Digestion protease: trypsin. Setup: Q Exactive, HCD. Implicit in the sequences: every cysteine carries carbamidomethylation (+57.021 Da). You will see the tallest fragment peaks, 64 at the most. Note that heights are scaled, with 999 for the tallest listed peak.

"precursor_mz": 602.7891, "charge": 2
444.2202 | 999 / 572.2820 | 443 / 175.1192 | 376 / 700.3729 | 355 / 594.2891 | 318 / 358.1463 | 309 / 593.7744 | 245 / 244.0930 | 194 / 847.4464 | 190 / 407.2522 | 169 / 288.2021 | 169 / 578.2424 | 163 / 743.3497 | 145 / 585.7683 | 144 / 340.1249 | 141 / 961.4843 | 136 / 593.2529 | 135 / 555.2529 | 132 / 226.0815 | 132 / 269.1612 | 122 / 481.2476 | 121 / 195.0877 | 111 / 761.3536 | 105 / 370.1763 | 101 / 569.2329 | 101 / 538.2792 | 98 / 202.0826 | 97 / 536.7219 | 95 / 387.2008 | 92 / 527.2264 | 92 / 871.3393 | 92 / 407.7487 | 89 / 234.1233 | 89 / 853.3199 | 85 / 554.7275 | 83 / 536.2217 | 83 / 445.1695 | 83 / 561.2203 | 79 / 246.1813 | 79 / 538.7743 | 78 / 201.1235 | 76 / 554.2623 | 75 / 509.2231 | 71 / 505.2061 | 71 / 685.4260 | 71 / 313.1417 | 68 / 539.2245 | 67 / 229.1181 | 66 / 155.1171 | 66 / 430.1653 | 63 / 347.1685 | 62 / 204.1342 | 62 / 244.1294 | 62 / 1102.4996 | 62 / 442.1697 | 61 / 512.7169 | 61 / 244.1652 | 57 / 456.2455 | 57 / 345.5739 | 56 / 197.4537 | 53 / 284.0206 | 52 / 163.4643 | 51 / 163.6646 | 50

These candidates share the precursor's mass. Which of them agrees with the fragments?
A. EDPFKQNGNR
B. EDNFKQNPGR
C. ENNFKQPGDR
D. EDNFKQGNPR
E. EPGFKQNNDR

C = ENNFKQPGDR. The b and y ion matches total 1 for A, 1 for B, 11 for C, 1 for D and 1 for E.

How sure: confident, 99%
Ion assignments:
175.1192 y1
226.0815 b2-H2O
244.0930 b2
340.1249 b3-H2O
347.1685 y3
444.2202 y4
481.2476 y8^2
505.2061 b4
554.2623 y5-H2O
555.2529 y5-NH3
572.2820 y5
700.3729 y6
743.3497 b6-H2O
761.3536 b6
847.4464 y7
961.4843 y8